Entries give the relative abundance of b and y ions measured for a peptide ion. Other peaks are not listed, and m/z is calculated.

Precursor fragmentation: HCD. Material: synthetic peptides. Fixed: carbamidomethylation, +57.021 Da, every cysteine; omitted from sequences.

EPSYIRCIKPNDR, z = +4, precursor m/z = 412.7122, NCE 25
175.119  58 "y1+",
227.103  4 "b2+",
251.124  79 "y4++",
290.146  6 "y2+",
315.172  18 "y5++",
353.522  138 "y8+++",
383.202  18 "b9+++",
391.217  611 "y9+++",
404.189  11 "y3+",
445.571  369 "y10+++",
451.729  19 "y7++",
474.582  999 "y11+++",
501.242  291 "y4+",
506.933  32 "y12+++",
529.780  7 "y8++",
586.322  41 "y9++",
629.337  50 "y5+",
667.854  10 "y10++"

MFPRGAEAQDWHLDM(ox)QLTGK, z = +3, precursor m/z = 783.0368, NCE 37
147.113  366 "y1+",
204.134  437 "y2+",
279.116  57 "b2+",
305.182  305 "y3+",
418.266  94 "y4+",
529.769  87 "y9++",
552.251  82 "b10++",
713.820  168 "b12++",
770.362  74 "b13++",
789.371  149 "b7+",
808.387  122 "y7+",
827.875  295 "b14++",
860.408  67 "b8+",
901.393  98 "b15++",
988.467  105 "b9+",
1103.494  999 "b10+",
1289.573  255 "b11+"

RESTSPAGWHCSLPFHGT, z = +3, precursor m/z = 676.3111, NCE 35
120.066  11 "y1+",
177.087  35 "y2+",
286.151  40 "b2+",
314.146  816 "y3+",
329.661  47 "b6++",
365.180  44 "b7++",
373.183  56 "b3+",
393.691  50 "b8++",
461.214  84 "y4+",
474.231  88 "b4+",
486.730  54 "b9++",
528.240  77 "y9++",
555.260  563 "b10++",
558.267  511 "y5+",
561.263  456 "b5+",
621.280  426 "y10++",
635.275  543 "b11++",
658.315  61 "b6+",
671.351  54 "y6+",
678.791  994 "b12++",
729.353  256 "b7+",
735.333  686 "b13++",
758.383  258 "y7+",
783.860  157 "b14++",
786.374  999 "b8+",
857.394  144 "b15++",
918.414  154 "y8+",
954.434  25 "b17++",
972.453  908 "b9+",
1055.473  75 "y9+",
1109.512  147 "b10+",
1469.659  37 "b13+"

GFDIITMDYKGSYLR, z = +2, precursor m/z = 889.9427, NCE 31
175.119  147 "y1+",
205.097  141 "b2+",
320.124  999 "b3+",
433.208  402 "b4+",
443.743  33 "y7++",
451.266  28 "y3+",
546.292  83 "b5+",
595.320  194 "y5+",
617.300  269 "y10++",
647.340  44 "b6+",
673.842  133 "y11++",
723.415  127 "y6+",
730.384  96 "y12++",
787.898  55 "y13++",
886.478  296 "y7+",
1001.505  278 "y8+",
1132.546  279 "y9+",
1233.593  837 "y10+",
1346.677  297 "y11+"

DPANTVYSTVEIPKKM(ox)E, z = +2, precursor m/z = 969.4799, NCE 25
213.087  61 "b2+",
284.124  68 "b3+",
295.096  63 "y2+",
398.167  115 "b4+",
423.191  131 "y3+",
499.215  190 "b5+",
551.286  23 "y4+",
598.283  300 "b6+",
648.339  999 "y5+",
670.842  16 "y11++",
720.376  14 "y12++",
761.346  84 "b7+",
761.423  111 "y6+",
770.900  25 "y13++",
822.436  24 "b15++",
827.921  96 "y14++",
848.378  62 "b8+",
863.440  81 "y15++",
890.465  144 "y7+",
895.953  87 "b16++",
911.966  882 "y16++",
949.426  36 "b9+",
989.534  94 "y8+",
1048.495  32 "b10+",
1090.581  96 "y9+",
1290.621  142 "b12+",
1340.677  364 "y11+",
1439.745  84 "y12+",
1540.793  51 "y13+"

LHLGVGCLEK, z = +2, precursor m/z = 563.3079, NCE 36
147.113  92 "y1+",
251.150  999 "b2+",
276.155  65 "y2+",
364.234  171 "b3+",
389.239  51 "y3+",
421.256  21 "b4+",
506.766  237 "y9++",
520.324  24 "b5+",
549.270  65 "y4+",
577.346  15 "b6+",
606.292  169 "y5+",
705.360  54 "y6+",
737.376  72 "b7+",
762.381  397 "y7+",
875.466  487 "y8+",
1012.524  14 "y9+"

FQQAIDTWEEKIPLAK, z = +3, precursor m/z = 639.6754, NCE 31
147.113  352 "y1+",
218.150  282 "y2+",
276.134  781 "b2+",
404.193  70 "b3+",
428.287  999 "y4+",
541.371  78 "y5+",
557.319  67 "y9++",
607.843  267 "y10++",
665.356  369 "y11++",
669.466  103 "y6+",
721.898  402 "y12++",
757.417  472 "y13++",
798.508  257 "y7+",
821.446  315 "y14++",
927.551  293 "y8+",
1113.630  120 "y9+",
1329.705  102 "y11+"

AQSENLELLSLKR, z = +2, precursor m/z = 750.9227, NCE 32
175.119  340 "y1+",
200.103  610 "b2+",
287.135  130 "b3+",
303.214  93 "y2+",
416.298  87 "y3+",
486.316  49 "y8++",
503.330  431 "y4+",
530.221  15 "b5+",
543.338  39 "y9++",
607.859  17 "y10++",
616.414  370 "y5+",
643.305  60 "b6+",
651.375  271 "y11++",
715.404  57 "y12++",
729.498  478 "y6+",
772.347  15 "b7+",
858.541  800 "y7+",
885.431  16 "b8+",
971.625  358 "y8+",
1085.668  494 "y9+",
1214.710  233 "y10+",
1301.742  999 "y11+"